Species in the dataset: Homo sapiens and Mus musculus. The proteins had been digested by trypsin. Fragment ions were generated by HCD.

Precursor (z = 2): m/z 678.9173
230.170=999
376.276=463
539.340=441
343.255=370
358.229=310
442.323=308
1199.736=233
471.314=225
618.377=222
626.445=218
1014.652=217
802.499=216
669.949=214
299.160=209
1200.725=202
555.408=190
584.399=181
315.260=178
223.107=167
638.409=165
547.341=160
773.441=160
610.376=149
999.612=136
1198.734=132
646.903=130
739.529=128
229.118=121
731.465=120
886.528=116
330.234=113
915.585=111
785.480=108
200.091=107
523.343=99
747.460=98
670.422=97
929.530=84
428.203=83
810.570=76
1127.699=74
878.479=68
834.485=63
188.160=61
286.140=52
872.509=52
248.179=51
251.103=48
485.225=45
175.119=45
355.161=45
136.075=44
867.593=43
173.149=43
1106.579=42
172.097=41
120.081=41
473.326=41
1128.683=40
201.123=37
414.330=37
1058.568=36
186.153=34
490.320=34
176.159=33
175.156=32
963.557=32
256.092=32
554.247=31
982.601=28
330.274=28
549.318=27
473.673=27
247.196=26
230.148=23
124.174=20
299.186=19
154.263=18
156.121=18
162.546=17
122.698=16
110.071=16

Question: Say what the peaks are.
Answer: 376.276 [y1], 523.343 [y2], 610.376 [y3], 773.441 [y4], 886.528 [y5], 999.612 [y6], 358.229 [b1], 471.314 [b2], 584.399 [b3], 747.460 [b4], 834.485 [b5], 963.557 [b6-H2O], 330.234 [a1], 120.081 [imm. F], 136.075 [imm. Y], 230.170 [whole tag]

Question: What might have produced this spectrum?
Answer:
#1 [TMT6plex]-QLLYSFK[TMT6plex] (prob. 0.99)

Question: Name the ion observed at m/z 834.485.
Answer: At m/z 834.485 the ion is b5, which denotes the first 5 residues (QLLYS), charge 1+.

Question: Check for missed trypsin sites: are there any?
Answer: No missed cleavages.

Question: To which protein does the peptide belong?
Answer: FSD1-like protein (FSD1L, Q9BXM9, Homo sapiens), residues 471 to 477; number of other genes with the same peptide: 1.

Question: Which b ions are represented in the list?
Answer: b1, b2, b3, b4 and b5.